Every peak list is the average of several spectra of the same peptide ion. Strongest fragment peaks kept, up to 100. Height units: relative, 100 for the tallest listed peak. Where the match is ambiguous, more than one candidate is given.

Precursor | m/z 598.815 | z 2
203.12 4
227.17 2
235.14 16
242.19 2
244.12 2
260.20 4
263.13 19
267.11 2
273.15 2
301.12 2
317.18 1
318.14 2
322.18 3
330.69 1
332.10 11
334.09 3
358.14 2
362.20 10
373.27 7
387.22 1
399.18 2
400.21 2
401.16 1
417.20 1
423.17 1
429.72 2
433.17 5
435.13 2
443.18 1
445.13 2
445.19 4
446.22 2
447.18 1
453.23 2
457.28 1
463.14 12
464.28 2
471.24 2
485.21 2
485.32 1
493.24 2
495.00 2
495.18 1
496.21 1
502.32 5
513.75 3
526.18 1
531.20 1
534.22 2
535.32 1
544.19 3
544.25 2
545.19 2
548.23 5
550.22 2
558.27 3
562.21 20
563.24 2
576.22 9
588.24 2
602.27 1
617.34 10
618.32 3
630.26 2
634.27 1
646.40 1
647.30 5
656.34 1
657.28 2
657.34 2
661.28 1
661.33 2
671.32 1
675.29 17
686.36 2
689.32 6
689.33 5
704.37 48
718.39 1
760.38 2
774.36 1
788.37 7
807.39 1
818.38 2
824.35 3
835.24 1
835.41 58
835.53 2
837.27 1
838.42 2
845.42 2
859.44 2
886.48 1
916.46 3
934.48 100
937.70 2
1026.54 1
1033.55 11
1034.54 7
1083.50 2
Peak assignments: 227.17 IL internal; 235.14 a2; 260.20 y2; 263.13 b2; 318.14 VMS internal; 332.10 SDE internal; 362.20 b3; 373.27 y3; 433.17 VMSD internal; 445.19 SDEI internal; 463.14 MSDE internal; 471.24 DEIL internal; 493.24 b4; 502.32 y4; 617.34 y5; 686.36 y6-H2O; 704.37 y6; 818.38 y7-NH3; 824.35 b7; 835.41 y7; 916.46 y8-H2O; 934.48 y8; 1033.55 y9; 1034.54 y9 M+1
Peptide candidates: {"YVVMSDEILK": "99%"}
Mods: none
Explained intensity: 64%
Cleavages seen: 8 of 9
Stretches of unproven order: L9-K10

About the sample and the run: organism=Zea mays. How were the ions fragmented? By CID.